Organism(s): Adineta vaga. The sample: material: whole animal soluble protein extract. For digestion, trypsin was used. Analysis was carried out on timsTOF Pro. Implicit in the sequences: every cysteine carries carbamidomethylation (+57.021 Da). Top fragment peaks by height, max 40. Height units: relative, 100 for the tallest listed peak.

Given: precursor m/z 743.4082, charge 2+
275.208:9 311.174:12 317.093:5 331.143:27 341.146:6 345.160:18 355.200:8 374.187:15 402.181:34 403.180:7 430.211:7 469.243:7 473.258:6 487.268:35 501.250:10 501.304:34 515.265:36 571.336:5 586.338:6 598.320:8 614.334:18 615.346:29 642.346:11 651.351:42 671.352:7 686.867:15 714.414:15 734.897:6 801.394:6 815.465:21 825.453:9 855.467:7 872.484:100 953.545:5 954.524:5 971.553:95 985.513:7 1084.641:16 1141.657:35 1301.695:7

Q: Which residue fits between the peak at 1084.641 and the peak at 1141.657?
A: The separation is 57.016, consistent with glycine (G) at residue mass 57.021.

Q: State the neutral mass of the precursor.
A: A neutral mass of 1484.802 Da follows from (m/z − 1.00728) × 2.

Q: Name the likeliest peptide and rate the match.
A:
- LACGIVGTVNPEKK: secure

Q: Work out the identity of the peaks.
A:
275.208,y2+
311.174,VNP internal
331.143,CGI internal
341.146,NPE internal
345.160,b3+
355.200,PEK internal
374.187,a4+
402.181,b4+
430.211,CGIV internal
469.243,NPEK internal
487.268,a5+
501.304,y4+
515.265,b5+
571.336,y11++
586.338,a6+
598.320,y5-NH3+
614.334,b6+
615.346,y5+
642.346,y12-H2O++
651.351,y12++
671.352,b7+
686.867,y13++
714.414,y6+
734.897,precursor-NH3++
815.465,y7+
872.484,y8+
953.545,y9-H2O+
954.524,y9-NH3+
971.553,y9+
985.513,b10+
1084.641,y10+
1141.657,y11+
1301.695,y12+

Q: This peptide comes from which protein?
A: Superoxide dismutase [Cu-Zn] (OXD698_LOCUS3272, A0A818JKV8, Adineta steineri), residues 176 to 189; number of other genes with the same peptide: 4.